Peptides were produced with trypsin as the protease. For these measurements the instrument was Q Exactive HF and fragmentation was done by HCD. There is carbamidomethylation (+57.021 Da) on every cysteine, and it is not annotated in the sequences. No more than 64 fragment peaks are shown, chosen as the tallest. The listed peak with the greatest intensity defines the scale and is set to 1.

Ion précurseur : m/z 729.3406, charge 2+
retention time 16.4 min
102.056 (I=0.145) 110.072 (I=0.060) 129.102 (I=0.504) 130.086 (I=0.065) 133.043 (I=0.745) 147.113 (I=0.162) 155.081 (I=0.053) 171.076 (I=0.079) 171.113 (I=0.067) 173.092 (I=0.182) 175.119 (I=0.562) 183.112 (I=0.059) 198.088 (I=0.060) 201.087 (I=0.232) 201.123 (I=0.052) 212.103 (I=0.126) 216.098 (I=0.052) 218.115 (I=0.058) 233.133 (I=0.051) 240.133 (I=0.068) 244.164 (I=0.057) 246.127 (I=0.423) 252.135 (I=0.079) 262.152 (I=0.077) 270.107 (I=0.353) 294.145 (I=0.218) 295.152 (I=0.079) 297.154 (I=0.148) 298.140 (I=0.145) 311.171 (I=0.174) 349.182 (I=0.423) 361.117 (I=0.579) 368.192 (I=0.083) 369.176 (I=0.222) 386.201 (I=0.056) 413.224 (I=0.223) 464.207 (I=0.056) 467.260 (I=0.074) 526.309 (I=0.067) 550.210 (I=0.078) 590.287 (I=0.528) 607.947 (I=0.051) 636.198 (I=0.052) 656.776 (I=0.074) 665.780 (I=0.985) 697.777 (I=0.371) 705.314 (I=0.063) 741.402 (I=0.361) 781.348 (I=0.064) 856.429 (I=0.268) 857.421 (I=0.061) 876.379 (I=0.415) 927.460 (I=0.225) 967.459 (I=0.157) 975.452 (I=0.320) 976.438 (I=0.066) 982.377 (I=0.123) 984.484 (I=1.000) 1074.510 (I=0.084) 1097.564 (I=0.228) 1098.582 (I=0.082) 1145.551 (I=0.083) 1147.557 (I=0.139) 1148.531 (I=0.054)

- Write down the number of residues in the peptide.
  The peptide is 13 residues long.

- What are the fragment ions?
  102.056 [immonium E] | 110.072 [immonium H] | 133.043 [immonium C(cam)] | 173.092 [a2] | 175.119 [y1] | 201.087 [b2] | 295.152 [y2-NH3] | 361.117 [b3] | 413.224 [y3] | 526.309 [y4] | 741.402 [y6] | 856.429 [y7] | 927.460 [y8] | 967.459 [y9-NH3] | 984.484 [y9] | 1097.564 [y10]

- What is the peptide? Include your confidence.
  1. AECIGADNTITHR - near certain

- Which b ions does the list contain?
  b2 and b3.